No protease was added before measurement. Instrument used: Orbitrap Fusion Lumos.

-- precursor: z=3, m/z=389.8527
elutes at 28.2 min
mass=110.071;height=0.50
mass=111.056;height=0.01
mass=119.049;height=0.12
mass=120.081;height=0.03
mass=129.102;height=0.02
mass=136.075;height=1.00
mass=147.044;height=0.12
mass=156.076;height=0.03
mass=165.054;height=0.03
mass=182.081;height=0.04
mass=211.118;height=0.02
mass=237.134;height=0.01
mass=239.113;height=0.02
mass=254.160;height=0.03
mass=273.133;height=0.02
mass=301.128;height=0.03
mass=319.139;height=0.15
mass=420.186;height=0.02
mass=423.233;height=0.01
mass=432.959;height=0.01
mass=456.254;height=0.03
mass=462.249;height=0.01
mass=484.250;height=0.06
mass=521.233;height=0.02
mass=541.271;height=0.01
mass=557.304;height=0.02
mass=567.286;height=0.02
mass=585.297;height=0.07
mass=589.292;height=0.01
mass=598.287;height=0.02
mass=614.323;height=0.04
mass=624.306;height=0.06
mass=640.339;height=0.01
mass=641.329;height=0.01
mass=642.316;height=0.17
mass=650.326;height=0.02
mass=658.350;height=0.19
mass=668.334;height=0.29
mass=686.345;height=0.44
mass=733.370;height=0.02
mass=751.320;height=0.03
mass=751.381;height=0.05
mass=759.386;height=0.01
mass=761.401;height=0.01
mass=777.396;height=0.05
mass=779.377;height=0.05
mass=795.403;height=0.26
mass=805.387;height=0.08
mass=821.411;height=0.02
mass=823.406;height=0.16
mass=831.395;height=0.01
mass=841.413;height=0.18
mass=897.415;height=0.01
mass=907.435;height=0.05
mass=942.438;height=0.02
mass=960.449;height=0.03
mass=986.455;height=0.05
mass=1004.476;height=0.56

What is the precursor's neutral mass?
The m/z less the proton mass (1.00728), all multiplied by 3, is 1166.536 Da.

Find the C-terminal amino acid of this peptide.
Tyrosine (Y).

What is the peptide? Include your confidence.
YPRTETTHY
Certainty: secure

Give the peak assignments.
y1: 182.081
y2: 319.139
y3: 420.186
y4: 521.233
y6: 751.320
y8: 1004.476
y2-H2O: 301.128
b7-H2O: 831.395
int. TH-CO: 211.118
int. TH: 239.113
int. PR: 254.160
int. PRTE: 484.250
int. PRTET: 585.297
int. PRTETT: 686.345
imm H: 110.071
imm Y: 136.075